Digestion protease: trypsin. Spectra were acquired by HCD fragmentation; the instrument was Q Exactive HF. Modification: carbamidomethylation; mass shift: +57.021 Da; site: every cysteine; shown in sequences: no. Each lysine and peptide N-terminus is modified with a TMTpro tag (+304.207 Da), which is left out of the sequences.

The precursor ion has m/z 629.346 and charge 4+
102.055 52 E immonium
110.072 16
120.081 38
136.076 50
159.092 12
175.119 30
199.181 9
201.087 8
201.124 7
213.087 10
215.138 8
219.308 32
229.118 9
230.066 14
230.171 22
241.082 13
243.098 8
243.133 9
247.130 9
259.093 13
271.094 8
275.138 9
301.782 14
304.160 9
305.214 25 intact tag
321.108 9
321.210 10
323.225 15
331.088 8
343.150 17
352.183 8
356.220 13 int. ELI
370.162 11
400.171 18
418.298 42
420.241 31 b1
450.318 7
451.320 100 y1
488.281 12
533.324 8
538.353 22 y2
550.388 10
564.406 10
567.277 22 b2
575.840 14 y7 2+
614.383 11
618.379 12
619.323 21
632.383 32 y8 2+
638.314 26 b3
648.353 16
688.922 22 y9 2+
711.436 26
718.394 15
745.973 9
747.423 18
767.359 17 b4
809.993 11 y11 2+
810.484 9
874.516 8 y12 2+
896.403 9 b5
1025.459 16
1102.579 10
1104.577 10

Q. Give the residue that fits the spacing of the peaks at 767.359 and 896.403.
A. The separation is 129.044, consistent with glutamate (E) at residue mass 129.043.

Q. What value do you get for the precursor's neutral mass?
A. M = (m/z − 1.00728) × 4 = 2513.355 Da.

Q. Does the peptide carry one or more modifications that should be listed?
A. Yes, list oxidation on M2.

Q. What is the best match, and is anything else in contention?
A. DM(ox)AEEELIILRDEVSK
How sure: 0.99

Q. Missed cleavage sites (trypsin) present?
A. The count is 1, after R11.

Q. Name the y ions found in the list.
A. y1, y2, y7, y8, y9, y11 and y12.

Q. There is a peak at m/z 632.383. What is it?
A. Assignment for m/z 632.383: y8 2+, i.e. the last 8 residues (ILRDEVSK), charge 2+.

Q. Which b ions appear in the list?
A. b1, b2, b3, b4 and b5.